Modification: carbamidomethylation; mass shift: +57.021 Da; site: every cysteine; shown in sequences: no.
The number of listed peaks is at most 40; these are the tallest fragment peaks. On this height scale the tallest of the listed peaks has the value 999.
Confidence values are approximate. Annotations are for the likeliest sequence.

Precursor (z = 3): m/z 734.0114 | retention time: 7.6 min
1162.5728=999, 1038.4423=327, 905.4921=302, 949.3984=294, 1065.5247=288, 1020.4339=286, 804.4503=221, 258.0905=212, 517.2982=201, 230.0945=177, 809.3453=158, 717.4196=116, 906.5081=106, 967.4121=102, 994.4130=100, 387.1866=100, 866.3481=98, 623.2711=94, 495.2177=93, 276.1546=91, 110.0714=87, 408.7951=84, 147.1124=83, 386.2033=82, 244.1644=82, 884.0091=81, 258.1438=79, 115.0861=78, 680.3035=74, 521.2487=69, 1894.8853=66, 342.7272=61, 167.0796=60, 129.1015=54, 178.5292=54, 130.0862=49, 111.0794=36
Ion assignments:
imm H: 110.07
y1-H2O: 129.10
y1-NH3: 130.09
y1: 147.11
internal PC-CO: 230.09
internal PC: 258.09
y2-H2O: 258.14
y2: 276.15
y3-H2O: 386.20
y3-NH3: 387.19
b4: 495.22
y4: 517.30
b5: 623.27
b6: 680.30
y6: 717.42
y7: 804.45
b7: 809.35
b8: 866.35
y8: 905.49
b9-H2O: 949.40
b9: 967.41
b10-H2O: 1020.43
b10: 1038.44
y9: 1065.52
y10: 1162.57
First choice: LDEHQGEGTAPCTSSILQEK (almost certain, 99%)
Modified residues: only the fixed ones
Monoisotopic mass: 2199.0114 Da
Precursor mass error: +0.5 ppm
Share of listed intensity explained: 84%
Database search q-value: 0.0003
Measured neutral mass: 2199.012 Da
Residues the ladder does not order: L1-H4, S15-I16, L17-Q18

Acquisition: Cell lysate digested and fractionated offline (about 48 fractions); fractions analysed by LC-MS/MS on an Orbitrap Fusion Lumos, processed with MaxQuant. The digesting enzyme was trypsin. Spectra were acquired on Orbitrap Fusion Lumos.